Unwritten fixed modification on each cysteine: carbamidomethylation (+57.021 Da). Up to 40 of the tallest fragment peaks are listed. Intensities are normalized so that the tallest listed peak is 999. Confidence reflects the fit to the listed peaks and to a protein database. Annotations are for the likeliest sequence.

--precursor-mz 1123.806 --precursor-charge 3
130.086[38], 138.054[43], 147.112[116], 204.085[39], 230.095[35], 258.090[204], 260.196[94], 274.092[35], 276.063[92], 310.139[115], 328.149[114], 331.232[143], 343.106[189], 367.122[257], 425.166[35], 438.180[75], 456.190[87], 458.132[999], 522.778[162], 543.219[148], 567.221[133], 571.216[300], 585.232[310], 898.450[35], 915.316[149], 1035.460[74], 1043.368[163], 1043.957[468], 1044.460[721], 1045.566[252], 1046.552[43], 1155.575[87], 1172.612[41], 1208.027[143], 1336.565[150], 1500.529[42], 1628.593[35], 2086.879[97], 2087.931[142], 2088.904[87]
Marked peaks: 130.086 is y1-NH3, 147.112 is y1, 230.095 is internal-PC-CO, 258.090 is internal-PC, 260.196 is y2, 276.063 is internal-CD, 310.139 is internal-PPD, 328.149 is internal-PTE, 331.232 is y3, 343.106 is b3, 425.166 is internal-PPDD, 456.190 is internal-PCPT, 458.132 is b4, 522.778 is y10++, 543.219 is a5, 571.216 is b5, 585.232 is internal-PCPTE, 1043.957 is y19++, 1044.460 is y19++ M+1, 1155.575 is y11-NH3, 1172.612 is y11
Match: (pyro)-QACDLQPCPTEPPDDSCQDQPGTNCALAIK
Confidence: 90%
Cleavages seen: 9 of 29 | From protein: ADAMTS-like protein 2 (Adamtsl2, Q7TSK7) | Organism: Mus musculus

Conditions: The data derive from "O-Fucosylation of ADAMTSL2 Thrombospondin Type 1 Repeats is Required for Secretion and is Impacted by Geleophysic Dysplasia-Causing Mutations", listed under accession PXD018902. The biological material was derived from Mus musculus. Recorded for this sample: strain: HEK293T (expression host); material: purified recombinant ADAMTSL2-Myc-6xHis protein. Digestion enzyme: trypsin. Measured on Q Exactive (HCD).